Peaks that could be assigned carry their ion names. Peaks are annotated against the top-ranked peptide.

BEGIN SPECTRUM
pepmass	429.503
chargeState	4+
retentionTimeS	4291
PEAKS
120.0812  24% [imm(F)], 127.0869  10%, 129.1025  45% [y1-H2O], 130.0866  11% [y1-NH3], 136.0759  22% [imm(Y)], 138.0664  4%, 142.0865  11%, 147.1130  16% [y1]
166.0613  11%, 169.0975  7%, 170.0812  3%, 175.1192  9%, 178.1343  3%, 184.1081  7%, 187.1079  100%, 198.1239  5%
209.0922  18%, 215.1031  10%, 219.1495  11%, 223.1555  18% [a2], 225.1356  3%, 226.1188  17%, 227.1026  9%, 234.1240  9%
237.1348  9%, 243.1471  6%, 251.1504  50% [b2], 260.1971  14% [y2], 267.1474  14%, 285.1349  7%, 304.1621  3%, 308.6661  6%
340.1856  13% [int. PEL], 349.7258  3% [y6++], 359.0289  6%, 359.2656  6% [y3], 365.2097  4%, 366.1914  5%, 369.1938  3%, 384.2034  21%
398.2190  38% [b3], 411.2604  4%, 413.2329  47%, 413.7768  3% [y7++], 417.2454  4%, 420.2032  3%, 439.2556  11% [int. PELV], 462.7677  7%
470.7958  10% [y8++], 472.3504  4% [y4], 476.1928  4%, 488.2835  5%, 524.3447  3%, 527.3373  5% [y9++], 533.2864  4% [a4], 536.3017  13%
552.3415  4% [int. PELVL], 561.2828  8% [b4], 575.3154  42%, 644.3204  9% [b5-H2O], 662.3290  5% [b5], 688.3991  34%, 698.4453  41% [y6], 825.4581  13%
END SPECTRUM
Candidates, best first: {"LHFYTLNKPELVLK": 0.99}
Molecular formula: C83H131N19O20
Calculated monoisotopic mass: 1713.9818 Da
Intensity explained: 42%
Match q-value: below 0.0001
Source protein: Methylenetetrahydrofolate reductase (Pden_2319, A1B4G6)
Residues: 257-270
Likely also present: DVFVHISALER (3+, m/z 429.23): y1 at 175.1192; b2 at 215.1031; y2 at 304.1621; y3 at 417.2454; y4 at 488.2835; y5 at 575.3154; y6 at 688.3991; y7 at 825.4581

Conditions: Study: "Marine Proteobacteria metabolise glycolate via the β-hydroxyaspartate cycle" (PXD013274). Sample species: Paracoccus denitrificans PD1222. Protease for the digest: trypsin. MS instrument: Q Exactive.